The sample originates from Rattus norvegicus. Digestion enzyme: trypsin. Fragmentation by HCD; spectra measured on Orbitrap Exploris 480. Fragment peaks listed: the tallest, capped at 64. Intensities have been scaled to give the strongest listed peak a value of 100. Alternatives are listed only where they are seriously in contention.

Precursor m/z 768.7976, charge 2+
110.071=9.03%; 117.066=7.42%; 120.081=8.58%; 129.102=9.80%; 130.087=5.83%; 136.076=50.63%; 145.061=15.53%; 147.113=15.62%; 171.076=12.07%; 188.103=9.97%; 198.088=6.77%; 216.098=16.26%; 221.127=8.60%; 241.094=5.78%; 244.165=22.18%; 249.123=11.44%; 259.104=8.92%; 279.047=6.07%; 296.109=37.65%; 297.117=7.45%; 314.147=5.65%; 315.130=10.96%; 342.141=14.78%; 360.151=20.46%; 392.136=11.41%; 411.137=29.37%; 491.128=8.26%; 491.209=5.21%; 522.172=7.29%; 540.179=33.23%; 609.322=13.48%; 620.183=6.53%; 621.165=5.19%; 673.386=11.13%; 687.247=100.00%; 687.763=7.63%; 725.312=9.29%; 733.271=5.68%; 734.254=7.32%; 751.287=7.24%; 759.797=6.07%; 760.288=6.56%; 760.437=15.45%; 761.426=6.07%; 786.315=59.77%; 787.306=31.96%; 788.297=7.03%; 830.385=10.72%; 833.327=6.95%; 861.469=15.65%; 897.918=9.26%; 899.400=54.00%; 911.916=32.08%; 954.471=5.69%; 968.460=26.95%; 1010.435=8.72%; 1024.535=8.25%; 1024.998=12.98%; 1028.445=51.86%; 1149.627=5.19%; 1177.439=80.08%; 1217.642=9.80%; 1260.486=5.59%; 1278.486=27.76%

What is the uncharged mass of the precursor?
(m/z − 1.00728) × 2 = 1535.581 Da.

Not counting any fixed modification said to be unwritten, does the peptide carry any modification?
Yes. The peptide carries the following: methylthio (MMTS) blocking on C5 and methylthio (MMTS) blocking on C12.

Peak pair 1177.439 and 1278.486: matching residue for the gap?
A difference of 101.047 is observed; it matches threonine (T), residue mass 101.048.

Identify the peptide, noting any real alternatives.
GSNTC(+45.99)ELVFEDC(+45.99)K (confidence 0.99)

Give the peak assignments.
mz,ion
117.07,a2
120.08,imm. F
129.10,y1-18
130.09,y1-17
145.06,b2
147.11,y1
188.10,int NT-28
198.09,int NT-18
216.10,int NT
241.09,b3-18
259.10,b3
279.05,int C(+45.99)E
296.11,y2
342.14,b4-18
360.15,b4
411.14,y3
522.17,y4-18
540.18,y4
620.18,b6-18
621.17,b6-17
687.25,y5
687.76,y11-18^2+
733.27,b7-18
734.25,b7-17
759.80,precursor-18^2+
760.29,precursor-17^2+
786.32,y6
899.40,y7
1010.44,y8-18
1028.45,y8
1177.44,y9
1260.49,y10-18
1278.49,y10

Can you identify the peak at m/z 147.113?
Peak m/z 147.113 -> y1: the last residue (K), charge 1+.

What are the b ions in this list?
b2, b3 and b4.

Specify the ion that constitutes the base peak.
Peak m/z 687.247 -> y5: the last 5 residues (FEDCK), charge 1+.